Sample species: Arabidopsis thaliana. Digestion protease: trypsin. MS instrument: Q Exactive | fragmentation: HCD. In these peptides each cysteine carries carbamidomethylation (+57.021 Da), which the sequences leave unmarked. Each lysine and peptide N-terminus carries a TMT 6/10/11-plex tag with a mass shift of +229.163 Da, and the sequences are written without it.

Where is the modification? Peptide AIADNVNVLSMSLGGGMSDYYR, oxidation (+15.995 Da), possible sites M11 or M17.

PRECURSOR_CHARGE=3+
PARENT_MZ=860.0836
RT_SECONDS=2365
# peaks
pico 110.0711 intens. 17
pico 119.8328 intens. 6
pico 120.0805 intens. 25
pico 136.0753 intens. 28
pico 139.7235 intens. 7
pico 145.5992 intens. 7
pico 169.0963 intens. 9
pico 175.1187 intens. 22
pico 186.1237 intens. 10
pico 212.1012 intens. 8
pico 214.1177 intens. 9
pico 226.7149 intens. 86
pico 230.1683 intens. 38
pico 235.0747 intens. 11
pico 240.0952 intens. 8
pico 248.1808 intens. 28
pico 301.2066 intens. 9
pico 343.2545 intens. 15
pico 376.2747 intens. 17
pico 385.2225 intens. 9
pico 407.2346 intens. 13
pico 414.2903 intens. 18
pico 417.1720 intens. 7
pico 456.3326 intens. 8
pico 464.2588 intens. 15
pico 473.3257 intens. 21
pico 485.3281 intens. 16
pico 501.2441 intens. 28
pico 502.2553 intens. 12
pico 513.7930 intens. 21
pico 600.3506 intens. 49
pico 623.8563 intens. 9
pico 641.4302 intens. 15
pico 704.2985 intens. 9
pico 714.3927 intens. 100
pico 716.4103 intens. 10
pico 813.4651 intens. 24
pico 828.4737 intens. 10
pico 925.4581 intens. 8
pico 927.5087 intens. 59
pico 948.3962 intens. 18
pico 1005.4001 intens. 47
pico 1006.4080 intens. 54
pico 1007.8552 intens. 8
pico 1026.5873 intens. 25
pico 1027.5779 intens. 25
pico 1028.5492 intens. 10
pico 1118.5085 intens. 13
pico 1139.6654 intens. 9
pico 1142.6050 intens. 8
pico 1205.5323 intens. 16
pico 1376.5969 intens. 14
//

The modification sits at M11, so the peptide is AIADNVNVLSM(ox)SLGGGMSDYYR. Checked against y8 at 948.3962, y9 at 1005.4001 and y11 at 1205.5323: M11 fits, no fit for M17.

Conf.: 99%
Marked peaks: imm(Y) 136.0753, y1 175.1187, internal NV-CO 186.1237, internal NV 214.1177, intact tag 230.1683, internal SM(ox) 235.0747, b1 301.2066, b2 414.2903, b3 485.3281, y3 501.2441, y3 M+1 502.2553, b4 600.3506, b5 714.3927, b6 813.4651, b7 927.5087, y8 948.3962, y9 1005.4001, y9 M+1 1006.4080, b8 1026.5873, b8 M+1 1027.5779, y10 1118.5085, b9 1139.6654, y11 1205.5323